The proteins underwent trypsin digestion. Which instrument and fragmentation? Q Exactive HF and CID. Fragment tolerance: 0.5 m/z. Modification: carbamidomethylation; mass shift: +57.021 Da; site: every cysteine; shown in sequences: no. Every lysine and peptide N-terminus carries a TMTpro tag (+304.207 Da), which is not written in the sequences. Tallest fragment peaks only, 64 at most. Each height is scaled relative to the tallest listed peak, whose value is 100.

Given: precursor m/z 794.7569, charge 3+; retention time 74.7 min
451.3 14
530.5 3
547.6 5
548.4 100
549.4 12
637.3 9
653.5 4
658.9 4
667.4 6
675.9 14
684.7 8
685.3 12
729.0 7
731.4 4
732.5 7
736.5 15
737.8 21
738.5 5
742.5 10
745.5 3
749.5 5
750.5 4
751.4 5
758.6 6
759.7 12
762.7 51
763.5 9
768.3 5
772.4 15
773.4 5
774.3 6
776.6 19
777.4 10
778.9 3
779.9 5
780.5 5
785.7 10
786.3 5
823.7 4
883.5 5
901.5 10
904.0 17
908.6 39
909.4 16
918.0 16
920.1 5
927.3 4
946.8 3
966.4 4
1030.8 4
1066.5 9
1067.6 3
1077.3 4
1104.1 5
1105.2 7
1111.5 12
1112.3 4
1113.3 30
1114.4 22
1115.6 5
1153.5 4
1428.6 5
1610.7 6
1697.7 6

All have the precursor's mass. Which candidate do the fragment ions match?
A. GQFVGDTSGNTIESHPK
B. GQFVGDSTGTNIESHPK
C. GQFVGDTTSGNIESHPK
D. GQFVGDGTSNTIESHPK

The answer is GQFVGDGTSNTIESHPK, option D. Matched ions (b and y): 17 for A, 16 for B, 15 for C and 19 for D.

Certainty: 0.99
What each peak is:
mz,ion
451.3,y1
548.4,y2
549.4,y2 iso1
637.3,b3
658.9,y9++
667.4,y3-H2O
675.9,b11-H2O++
684.7,b11++
685.3,y3
729.0,y11-H2O++
732.5,b12-H2O++
736.5,b4
737.8,y11++
772.4,y4
773.4,y4 iso1
883.5,y5-H2O
901.5,y5
908.6,b6
918.0,b15++
1066.5,b8
1067.6,b8 iso1
1153.5,b9
1610.7,b13
1697.7,b14